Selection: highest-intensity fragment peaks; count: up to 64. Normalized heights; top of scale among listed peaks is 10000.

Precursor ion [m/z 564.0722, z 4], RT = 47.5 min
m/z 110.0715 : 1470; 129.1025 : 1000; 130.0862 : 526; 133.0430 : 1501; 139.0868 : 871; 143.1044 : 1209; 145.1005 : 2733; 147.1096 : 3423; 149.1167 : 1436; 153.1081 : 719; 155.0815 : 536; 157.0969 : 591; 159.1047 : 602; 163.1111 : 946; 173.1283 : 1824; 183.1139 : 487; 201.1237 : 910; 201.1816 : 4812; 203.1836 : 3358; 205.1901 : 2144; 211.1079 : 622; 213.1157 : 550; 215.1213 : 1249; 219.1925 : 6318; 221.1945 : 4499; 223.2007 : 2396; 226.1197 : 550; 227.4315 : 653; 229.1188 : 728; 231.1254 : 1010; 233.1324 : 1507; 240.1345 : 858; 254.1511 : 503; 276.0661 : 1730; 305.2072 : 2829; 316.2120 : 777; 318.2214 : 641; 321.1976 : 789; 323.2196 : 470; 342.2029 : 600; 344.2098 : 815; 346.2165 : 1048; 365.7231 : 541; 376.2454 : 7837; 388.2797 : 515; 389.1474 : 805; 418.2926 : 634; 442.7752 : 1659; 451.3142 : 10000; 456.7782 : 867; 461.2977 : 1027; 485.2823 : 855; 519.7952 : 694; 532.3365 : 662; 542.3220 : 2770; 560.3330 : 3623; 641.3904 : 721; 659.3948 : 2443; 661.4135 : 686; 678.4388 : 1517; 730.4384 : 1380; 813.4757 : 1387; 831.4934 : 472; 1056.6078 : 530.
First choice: [+304.2054]-APSVATVGSIC[+57.0215]DLNLK[+304.2054] (prob. 0.90)
Molecular formula: C84[13C]14H169N25[15N]2O30S | Error: -2.8 ppm | Intensity explained: 38% | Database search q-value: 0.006 | Source protein: Filamin B (FLNB, A0A452ETD8) | Location: 2105-2120 | Observed mass: 2252.260 Da
Peak labels: imm(C(cam)) 133.04, intact tag 305.21, b1 376.25, internal-IC[+57.0215]D 389.15, y1 451.31, a3 532.34, b3-H2O 542.32, b3 560.33, b4-H2O 641.39, b4 659.39, y3-NH3 661.41, y3 678.44, b5 730.44, b6-H2O 813.48, b6 831.49, b9-H2O 1056.61

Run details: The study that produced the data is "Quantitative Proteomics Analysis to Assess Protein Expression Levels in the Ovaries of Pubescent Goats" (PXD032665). The specimen is from Capra hircus. Conditions of this sample: strain: Anhui white goat; material: ovary; itraq mix: prepubertal and pubertal ovaries. Protease for the digest: trypsin. The experiment used Q Exactive HF as its mass spectrometer.